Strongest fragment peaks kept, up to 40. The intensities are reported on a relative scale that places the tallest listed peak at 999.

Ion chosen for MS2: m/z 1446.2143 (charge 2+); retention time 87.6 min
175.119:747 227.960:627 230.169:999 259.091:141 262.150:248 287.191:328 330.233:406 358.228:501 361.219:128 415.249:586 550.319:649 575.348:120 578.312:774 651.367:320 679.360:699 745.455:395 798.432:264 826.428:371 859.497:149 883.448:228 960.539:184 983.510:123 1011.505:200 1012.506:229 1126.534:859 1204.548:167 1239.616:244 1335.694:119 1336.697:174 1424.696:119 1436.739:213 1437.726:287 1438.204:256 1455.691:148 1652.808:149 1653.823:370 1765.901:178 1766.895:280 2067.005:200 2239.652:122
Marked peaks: 230.169 -> cleaved tag; 1126.534 -> b9; 578.312 -> b4; 175.119 -> y1; 679.360 -> b5; 550.319 -> a4; 415.249 -> b3; 358.228 -> b2; 330.233 -> a2; 745.455 -> y7; 826.428 -> b6; 287.191 -> b1; 651.367 -> a5; 1766.895 -> y16 iso1; 798.432 -> a6; 262.150 -> y2; 1239.616 -> b10; 1012.506 -> b8 iso1; 883.448 -> b7; 1436.739 -> y13; 1011.505 -> b8; 960.539 -> y9; 1765.901 -> y16; 1336.697 -> y12 iso1; 859.497 -> y8; 1652.808 -> y15; 1455.691 -> b12; 361.219 -> y3; 983.510 -> a8; 575.348 -> y5; 1335.694 -> y12
Possible identities:
#1 (+229.16)-GAGYTFGQDISETFNNTNGLTLVSR, probability 0.90
Modified residues: a TMT 6/10/11-plex tag on the N-terminus
Elemental formula: C123[13C]4H196N33[15N]O43
Calculated monoisotopic mass: 2890.4300 Da
Precursor mass error: -5.5 ppm
Intensity explained: 83%
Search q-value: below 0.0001
Protein match: Serine/threonine-protein phosphatase PP2A (mts, P23696)
Taxon: Drosophila melanogaster

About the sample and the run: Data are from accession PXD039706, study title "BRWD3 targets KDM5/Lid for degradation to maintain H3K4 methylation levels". Organism of origin: Drosophila melanogaster. The sample: material: embryos; time: 18-24 h after egg laying; extract: anti-HA immunoprecipitation; mixed conditions: BRWD3-HA IP and Oregon-R control IP, 3 replicates each. The peptides come from proteins digested with trypsin. Measured on Orbitrap Fusion (HCD).